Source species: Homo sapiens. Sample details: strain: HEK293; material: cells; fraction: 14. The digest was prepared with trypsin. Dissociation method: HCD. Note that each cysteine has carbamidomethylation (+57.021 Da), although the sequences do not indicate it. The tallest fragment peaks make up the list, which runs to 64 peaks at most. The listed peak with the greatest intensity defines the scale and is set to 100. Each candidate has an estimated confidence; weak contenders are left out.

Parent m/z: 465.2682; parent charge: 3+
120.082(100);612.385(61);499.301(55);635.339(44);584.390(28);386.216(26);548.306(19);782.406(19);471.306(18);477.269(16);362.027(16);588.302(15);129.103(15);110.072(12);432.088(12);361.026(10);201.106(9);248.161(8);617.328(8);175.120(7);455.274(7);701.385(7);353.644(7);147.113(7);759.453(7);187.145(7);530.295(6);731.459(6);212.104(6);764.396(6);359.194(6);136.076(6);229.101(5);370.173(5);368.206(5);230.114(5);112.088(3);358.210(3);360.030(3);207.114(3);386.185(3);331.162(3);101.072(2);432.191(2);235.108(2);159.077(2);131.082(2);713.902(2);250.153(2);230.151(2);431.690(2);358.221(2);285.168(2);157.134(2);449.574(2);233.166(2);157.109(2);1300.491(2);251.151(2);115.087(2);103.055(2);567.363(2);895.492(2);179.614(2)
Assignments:
120.082 → imm F
612.385 → b5
499.301 → b4
635.339 → y6
584.390 → a5
386.216 → b3
548.306 → y5
782.406 → y7
471.306 → a4
477.269 → y4
129.103 → y1-H2O
248.161 → y2
617.328 → y6-H2O
147.113 → y1
759.453 → b6
530.295 → y5-H2O
731.459 → a6
212.104 → int(QT-H2O)
764.396 → y7-H2O
359.194 → y3-NH3
368.206 → b3-H2O
230.114 → int(QT)
112.088 → imm R-NH3
358.210 → y3-H2O
207.114 → int(FS-CO)
331.162 → int(TQT)
101.072 → imm Q
235.108 → int(FS)
159.077 → int(SA)
131.082 → int(SA-CO)
250.153 → b4^2
230.151 → y2-H2O
358.221 → a3
285.168 → b2
895.492 → y8
Suggested sequence: RQTLLFSATQTK [confident]
Modified residues: none; Molecular formula: C61H104N18O19; Precursor mass error: +7.3 ppm; Matched intensity: 76%; Protein: Probable ATP-dependent RNA helicase DDX10 (DDX10, Q13206); Species: Homo sapiens; Precursor neutral mass: 1392.783 Da